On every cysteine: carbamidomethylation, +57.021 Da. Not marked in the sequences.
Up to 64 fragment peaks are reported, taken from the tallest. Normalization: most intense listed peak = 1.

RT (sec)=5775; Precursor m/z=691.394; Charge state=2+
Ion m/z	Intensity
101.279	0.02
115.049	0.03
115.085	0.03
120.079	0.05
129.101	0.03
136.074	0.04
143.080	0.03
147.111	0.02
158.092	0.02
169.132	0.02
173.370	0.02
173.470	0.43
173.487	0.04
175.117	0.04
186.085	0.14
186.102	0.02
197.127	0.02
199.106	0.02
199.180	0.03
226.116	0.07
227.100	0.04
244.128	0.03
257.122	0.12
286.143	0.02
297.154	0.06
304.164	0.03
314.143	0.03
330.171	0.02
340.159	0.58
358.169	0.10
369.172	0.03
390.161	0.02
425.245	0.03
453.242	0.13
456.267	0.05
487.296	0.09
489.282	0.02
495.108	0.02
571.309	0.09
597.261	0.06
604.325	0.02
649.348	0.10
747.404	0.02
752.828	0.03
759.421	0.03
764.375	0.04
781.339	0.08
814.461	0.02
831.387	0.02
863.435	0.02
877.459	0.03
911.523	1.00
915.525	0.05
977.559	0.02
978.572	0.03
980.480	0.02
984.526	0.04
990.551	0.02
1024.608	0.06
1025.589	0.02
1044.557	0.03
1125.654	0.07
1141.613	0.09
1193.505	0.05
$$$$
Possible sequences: {"(+43.01)-AAATIPVLDLAQR": "85%"}
Calculated mass: 1380.7725 Da | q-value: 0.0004 | Species: Labeo rohita | Order taken from the database: P6-D9, L10-Q12
Peak annotations: 115.05 b1, 115.09 int(AA-CO), 143.08 int(AA), 158.09 a2, 169.13 int(PV-CO), 175.12 y1, 186.09 b2, 197.13 int(PV), 226.12 int(AAT-H2O), 244.13 int(AAT), 257.12 b3, 340.16 b4-H2O, 358.17 b4, 453.24 b5-H2O, 456.27 y8(2+), 487.30 y4, 911.52 y8, 990.55 b10-H2O, 1024.61 y9, 1125.65 y10

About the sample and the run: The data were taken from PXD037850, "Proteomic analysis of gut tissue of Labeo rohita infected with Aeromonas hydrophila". Sample origin: Labeo rohita. Conditions of this sample: material: intestine tissue; treatment: vehicle (PBS injection); time: 48 hours post infection. Proteolytic enzyme: trypsin. Spectra were recorded on Orbitrap Fusion using HCD fragmentation.